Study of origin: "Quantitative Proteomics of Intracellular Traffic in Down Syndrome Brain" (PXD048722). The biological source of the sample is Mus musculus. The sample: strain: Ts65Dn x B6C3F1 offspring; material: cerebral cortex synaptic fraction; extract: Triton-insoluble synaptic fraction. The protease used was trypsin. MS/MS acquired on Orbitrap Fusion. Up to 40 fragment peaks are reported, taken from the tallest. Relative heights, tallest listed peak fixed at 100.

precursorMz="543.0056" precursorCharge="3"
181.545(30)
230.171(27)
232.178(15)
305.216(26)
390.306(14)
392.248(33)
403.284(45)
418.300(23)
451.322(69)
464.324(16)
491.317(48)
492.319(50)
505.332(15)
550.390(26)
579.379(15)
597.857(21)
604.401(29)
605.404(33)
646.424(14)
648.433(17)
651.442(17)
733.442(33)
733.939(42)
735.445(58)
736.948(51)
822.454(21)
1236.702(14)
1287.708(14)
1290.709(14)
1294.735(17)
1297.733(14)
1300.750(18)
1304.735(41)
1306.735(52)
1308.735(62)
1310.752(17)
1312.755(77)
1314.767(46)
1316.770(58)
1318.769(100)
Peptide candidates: {"(tmtpro)-LSTTDRVVK(tmtpro)": 0.99}
Modifications: a TMTpro tag on the N-terminus and a TMTpro tag on K9
Molecular formula: C59[13C]14H129N15[15N]4O21
Theoretical neutral mass: 1625.9962 Da
Mass error: -0.7 ppm
Intensity explained: 18%
Bonds covered: 5 of 8
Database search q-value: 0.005
Taxon: Mus musculus
Observed mass: 1625.995 Da
Order taken from the database: T3-D5, R6-V7
What each peak is:
mz,ion
451.322,y1
550.390,y2
403.284,y4^2
418.300,b1
505.332,b2
822.454,b5
390.306,a1
305.216,whole tag